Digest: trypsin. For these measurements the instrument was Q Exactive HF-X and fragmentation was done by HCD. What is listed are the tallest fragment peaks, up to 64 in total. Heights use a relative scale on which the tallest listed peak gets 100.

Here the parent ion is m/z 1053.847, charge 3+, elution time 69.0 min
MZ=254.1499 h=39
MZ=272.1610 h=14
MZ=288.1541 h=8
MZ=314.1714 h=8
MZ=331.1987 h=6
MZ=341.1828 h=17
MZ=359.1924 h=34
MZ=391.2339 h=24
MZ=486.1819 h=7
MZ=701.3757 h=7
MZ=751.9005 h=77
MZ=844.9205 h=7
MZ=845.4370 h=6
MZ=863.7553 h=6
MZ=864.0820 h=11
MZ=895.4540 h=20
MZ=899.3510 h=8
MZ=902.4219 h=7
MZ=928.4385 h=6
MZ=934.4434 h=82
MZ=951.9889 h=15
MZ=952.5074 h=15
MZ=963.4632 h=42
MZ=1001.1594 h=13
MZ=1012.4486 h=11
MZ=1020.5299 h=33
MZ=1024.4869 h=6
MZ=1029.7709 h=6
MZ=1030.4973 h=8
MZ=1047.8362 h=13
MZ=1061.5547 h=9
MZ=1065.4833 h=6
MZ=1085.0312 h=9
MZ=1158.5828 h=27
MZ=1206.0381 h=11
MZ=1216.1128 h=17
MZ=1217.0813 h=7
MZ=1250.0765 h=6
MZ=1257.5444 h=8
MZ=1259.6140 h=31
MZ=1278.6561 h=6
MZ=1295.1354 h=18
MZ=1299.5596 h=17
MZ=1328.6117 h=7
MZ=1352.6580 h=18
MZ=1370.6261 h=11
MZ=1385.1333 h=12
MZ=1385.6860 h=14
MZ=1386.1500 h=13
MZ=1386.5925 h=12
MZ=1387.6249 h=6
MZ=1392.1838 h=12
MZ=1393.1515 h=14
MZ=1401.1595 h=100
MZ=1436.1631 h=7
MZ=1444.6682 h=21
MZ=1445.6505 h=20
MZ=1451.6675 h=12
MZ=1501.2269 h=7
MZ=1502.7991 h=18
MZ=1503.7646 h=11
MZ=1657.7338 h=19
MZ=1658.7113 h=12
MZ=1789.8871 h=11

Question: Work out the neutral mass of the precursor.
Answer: 3158.519 Da [(m/z − 1.00728) × 3].

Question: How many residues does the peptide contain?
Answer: It has 30 residues.

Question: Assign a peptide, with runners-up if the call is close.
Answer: ASLSPDASDFEHITADTPSRPLSATSNPFK
Certainty: almost certain

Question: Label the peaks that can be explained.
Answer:
- 254.1499: b3-18
- 272.1610: b3
- 288.1541: int(SLS)
- 331.1987: a4
- 341.1828: b4-18
- 359.1924: b4
- 391.2339: y3
- 486.1819: int(PDASD)
- 701.3757: y13^2
- 751.9005: y14^2
- 844.9205: y16^2
- 895.4540: y17^2
- 928.4385: b18^2
- 951.9889: y18^2
- 963.4632: y27^3
- 1001.1594: y28^3
- 1020.5299: y19^2
- 1047.8362: parent-18^3
- 1061.5547: y10
- 1085.0312: y20^2
- 1158.5828: y21^2
- 1216.1128: y22^2
- 1257.5444: b12
- 1259.6140: y23^2
- 1295.1354: y24^2
- 1352.6580: y25^2
- 1370.6261: b13
- 1385.1333: b27^2
- 1392.1838: y26-18^2
- 1401.1595: y26^2
- 1436.1631: y27-17^2
- 1444.6682: y27^2
- 1501.2269: y28^2
- 1502.7991: y14
- 1657.7338: b16
- 1789.8871: y17